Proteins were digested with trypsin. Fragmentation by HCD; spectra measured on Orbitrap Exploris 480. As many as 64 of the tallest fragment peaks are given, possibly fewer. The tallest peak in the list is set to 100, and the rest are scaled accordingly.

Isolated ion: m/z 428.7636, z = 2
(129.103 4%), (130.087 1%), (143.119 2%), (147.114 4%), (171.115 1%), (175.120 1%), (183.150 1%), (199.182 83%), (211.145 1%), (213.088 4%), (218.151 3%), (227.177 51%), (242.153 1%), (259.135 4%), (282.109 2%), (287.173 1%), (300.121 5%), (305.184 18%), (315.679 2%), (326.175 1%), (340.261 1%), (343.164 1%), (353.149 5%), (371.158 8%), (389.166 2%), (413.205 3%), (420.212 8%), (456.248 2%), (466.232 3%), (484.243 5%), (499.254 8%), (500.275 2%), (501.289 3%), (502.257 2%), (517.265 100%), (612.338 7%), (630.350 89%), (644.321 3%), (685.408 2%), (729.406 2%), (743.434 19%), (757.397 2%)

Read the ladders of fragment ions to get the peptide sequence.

A neutral mass of 855.513 Da follows from the precursor at m/z 428.7636 with charge 2+.

The y ladder begins at 19.018 (water plus a proton) and is read from the C-terminus:
y1 147.114: +128.096 = K
y2 218.151: +71.037 = A
y3 305.184: +87.033 = S
y4 420.212: +115.028 = D
y5 517.265: +97.053 = P
y6 630.350: +113.085 = L/I
y7 743.434: +113.084 = L/I
Gap between the last y ion and the whole peptide (MH+): 113.09 = L/I

b series, reading in from the N-terminus, initial value a proton (1.007):
b2 227.177: +226.170 = tentatively L/I + L/I
b3 340.261: +113.084 = L/I

Assigned peptide IIIPDSAK, theoretical mass 855.507 Da. The mass differences alone cannot distinguish L from I.

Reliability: 0.99
Identified fragments:
- y1, 147.114
- y2, 218.151
- y3, 305.184
- y4, 420.212
- y5, 517.265
- y5++, 259.135
- y6, 630.350
- y6++, 315.679
- y7, 743.434
- b2, 227.177
- b3, 340.261
- y1-H2O, 129.103
- y1-NH3, 130.087
- y3-H2O, 287.173
- y5-H2O, 499.254
- y6-H2O, 612.338
- a2, 199.182
- int(IP-CO), 183.150
- int(IP), 211.145
- int(PD), 213.088
- int(PDS-H2O), 282.109
- int(PDS), 300.121
- int(IPD), 326.175
- int(PDSA), 371.158
- int(IPDS), 413.205